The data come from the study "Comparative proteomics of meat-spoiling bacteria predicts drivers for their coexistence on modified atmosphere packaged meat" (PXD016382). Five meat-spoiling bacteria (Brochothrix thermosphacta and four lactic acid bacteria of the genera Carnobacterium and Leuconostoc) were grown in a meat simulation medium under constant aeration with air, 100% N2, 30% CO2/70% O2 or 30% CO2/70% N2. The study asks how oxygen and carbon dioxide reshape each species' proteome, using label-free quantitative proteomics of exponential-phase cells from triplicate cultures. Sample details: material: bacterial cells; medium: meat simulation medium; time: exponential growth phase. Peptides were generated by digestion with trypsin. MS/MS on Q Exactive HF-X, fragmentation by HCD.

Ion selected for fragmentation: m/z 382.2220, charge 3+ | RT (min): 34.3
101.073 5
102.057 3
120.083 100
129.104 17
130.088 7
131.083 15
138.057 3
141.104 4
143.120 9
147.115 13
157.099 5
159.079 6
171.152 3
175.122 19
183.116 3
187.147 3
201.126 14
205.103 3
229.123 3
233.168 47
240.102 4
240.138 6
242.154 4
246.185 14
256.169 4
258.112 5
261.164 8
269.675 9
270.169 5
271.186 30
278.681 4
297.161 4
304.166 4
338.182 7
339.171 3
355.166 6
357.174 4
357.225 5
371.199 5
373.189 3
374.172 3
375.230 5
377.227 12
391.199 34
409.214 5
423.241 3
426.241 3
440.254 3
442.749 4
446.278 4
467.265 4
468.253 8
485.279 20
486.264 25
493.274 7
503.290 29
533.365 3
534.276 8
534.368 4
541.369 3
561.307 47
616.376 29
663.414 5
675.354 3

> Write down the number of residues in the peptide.
Number of residues: 10.

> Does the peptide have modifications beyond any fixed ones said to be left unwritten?
Nope.

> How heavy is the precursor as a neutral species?
1143.644 Da, where the mass equals 3 times (m/z − 1.00728).

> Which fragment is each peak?
120.083 b2-H2O^2
561.307 y5
391.199 y3
485.279 b4
175.122 y1
468.253 b4-NH3
240.138 b2-NH3
355.166 b3-NH3
101.073 a1
467.265 b4-H2O
304.166 y2
374.172 y3-NH3
373.189 y3-H2O
102.057 immonium E

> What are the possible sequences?
QKDLVGLSER, probability 99%